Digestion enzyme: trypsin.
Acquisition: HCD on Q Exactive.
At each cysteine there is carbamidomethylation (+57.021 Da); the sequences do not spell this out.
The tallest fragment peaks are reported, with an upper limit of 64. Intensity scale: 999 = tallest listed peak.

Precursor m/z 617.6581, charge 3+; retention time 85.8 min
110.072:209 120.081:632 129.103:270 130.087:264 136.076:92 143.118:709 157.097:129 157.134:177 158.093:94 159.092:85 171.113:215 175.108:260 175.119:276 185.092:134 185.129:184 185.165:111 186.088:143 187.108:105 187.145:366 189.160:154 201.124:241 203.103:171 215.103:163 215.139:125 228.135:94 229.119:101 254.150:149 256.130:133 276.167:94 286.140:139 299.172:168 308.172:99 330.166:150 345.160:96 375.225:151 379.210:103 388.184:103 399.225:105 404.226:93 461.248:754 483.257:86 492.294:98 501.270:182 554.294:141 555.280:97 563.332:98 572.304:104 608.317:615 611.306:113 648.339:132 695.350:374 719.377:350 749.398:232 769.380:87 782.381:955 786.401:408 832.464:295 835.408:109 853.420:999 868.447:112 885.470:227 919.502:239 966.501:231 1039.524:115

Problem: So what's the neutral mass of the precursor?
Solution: First m/z − 1.00728, then × 3: 1849.952 Da.

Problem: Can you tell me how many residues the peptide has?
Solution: The peptide has 18 residues.

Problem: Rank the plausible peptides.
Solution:
1. TTANLAVDVIASSFGQTR, 0.99

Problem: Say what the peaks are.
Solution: 853.420 y8, 782.381 y7, 461.248 y4, 143.118 internal-AV-CO, 120.081 imm F, 608.317 y5, 786.401 b8, 695.350 y6, 175.119 y1, 175.108 a2, 966.501 y9, 885.470 b9, 171.113 internal-AV, 185.129 internal-LA, 501.270 b5, 157.134 internal-LA-CO, 203.103 b2, 299.172 internal-ANL, 215.103 internal-VD, 186.088 internal-AN, 554.294 b6-H2O, 286.140 internal-AVD, 185.092 b2-H2O, 256.130 b3-H2O, 868.447 b9-NH3, 835.408 y8-H2O, 399.225 internal-LAVD, 187.108 internal-VD-CO, 572.304 b6, 388.184 b4, 555.280 b6-NH3, 228.135 internal-NL, 276.167 y2, 158.093 y1-NH3, 404.226 y3, 769.380 b8-NH3, 483.257 b5-H2O

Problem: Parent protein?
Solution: Arginase-2, mitochondrial (ARG2, P78540), residues 310 to 327.

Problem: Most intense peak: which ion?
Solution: m/z: 853.420 | Ion: y8 | Description: the last 8 residues (ASSFGQTR), charge 1+

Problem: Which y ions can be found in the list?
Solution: y1, y2, y3, y4, y5, y6, y7, y8 and y9.

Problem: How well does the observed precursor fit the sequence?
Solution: We calculate m/z 617.6584, so the error is -0.5 ppm.